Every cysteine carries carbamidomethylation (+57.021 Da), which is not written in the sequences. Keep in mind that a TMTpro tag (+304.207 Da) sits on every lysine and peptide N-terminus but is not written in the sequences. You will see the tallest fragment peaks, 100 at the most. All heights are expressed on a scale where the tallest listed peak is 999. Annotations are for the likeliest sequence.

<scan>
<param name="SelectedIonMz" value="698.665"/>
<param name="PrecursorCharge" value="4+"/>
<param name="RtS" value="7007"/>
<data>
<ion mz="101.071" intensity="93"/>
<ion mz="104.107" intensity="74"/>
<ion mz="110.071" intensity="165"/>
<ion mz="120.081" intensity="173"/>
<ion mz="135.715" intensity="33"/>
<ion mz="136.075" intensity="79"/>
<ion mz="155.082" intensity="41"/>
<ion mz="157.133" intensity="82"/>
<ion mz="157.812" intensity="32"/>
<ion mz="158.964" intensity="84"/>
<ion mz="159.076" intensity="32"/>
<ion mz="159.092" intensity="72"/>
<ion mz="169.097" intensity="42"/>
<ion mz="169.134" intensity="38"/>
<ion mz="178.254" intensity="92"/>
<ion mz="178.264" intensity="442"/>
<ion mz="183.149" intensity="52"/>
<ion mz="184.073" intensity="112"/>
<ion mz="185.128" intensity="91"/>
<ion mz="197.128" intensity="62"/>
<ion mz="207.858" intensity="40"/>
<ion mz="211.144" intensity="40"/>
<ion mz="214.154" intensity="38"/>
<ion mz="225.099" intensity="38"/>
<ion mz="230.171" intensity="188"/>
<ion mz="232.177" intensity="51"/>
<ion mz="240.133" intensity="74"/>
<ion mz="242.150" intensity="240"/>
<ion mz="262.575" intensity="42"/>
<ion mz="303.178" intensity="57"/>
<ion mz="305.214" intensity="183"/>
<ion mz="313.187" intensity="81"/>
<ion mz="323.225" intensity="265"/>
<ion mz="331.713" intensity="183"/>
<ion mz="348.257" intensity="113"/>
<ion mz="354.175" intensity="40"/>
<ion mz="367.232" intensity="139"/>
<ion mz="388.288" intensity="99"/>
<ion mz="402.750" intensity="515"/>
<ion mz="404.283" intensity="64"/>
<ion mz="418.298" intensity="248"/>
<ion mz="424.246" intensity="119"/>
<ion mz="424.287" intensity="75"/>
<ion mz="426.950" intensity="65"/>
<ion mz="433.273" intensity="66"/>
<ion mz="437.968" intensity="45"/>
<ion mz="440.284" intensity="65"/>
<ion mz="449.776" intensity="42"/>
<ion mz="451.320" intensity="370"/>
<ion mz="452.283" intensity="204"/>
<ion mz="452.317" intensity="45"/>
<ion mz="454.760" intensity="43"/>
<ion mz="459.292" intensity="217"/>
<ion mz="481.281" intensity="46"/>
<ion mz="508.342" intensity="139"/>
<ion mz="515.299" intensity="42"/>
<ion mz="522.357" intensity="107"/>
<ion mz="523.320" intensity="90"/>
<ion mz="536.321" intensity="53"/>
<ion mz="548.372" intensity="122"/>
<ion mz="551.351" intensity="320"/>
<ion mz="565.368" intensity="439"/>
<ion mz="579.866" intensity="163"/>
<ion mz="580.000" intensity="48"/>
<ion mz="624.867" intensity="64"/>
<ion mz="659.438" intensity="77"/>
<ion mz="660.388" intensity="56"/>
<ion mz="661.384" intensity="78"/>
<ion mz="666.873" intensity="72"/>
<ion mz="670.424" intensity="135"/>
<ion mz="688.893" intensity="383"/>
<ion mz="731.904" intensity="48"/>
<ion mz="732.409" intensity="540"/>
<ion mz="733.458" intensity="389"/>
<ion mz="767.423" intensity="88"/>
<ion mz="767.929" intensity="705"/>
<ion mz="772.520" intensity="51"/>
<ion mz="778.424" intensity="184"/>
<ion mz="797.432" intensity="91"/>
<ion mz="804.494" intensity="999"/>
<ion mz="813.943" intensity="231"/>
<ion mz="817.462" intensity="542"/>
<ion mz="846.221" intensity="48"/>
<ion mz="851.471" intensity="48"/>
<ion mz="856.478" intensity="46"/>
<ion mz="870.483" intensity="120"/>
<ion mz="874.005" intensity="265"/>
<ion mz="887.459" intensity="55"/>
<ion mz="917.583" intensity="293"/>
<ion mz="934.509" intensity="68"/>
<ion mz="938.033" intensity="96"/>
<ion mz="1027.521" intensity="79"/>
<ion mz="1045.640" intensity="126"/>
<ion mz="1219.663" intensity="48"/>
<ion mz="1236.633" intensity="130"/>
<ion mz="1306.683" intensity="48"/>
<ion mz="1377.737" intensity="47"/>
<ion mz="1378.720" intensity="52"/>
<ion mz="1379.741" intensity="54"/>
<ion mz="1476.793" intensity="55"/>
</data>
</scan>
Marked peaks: {"imm Q": 101.071, "imm F": 120.081, "internal-AL-CO": 157.133, "internal-AS": 159.076, "internal-PA": 169.097, "internal-AL": 185.128, "internal-LQ-CO": 214.154, "internal-PAA": 240.133, "internal-LQ": 242.150, "tag ion": 305.214, "internal-ALQ": 313.187, "b1": 418.298, "y1": 451.320, "y5++": 454.760, "y2": 508.342, "b2": 565.368, "y8++": 624.867, "y9++": 660.388, "y10++": 688.893, "y11++": 732.409, "b4": 733.458, "y12++": 767.929, "b5": 804.494, "y13++": 817.462, "y14++": 874.005, "b6": 917.583, "y15++": 938.033, "b7": 1045.640}
Proposed peptide: IFPAALQLVASGAVQLREDGK (confidence 99%)
PTMs: only the fixed ones; Chemical formula: C114[13C]14H213N29[15N]4O35; Protein match: Trifunctional purine biosynthetic protein adenosine-3 (Gart, Q64737); Protein positions: 983-1003; Species: Mus musculus; Observed mass: 2790.631 Da

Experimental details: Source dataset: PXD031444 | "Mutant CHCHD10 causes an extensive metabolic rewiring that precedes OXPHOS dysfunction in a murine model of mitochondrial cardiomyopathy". Source organism: Mus musculus. Recorded for this sample: material: heart. Cleaved with trypsin. Instrument: Orbitrap Fusion Lumos, HCD.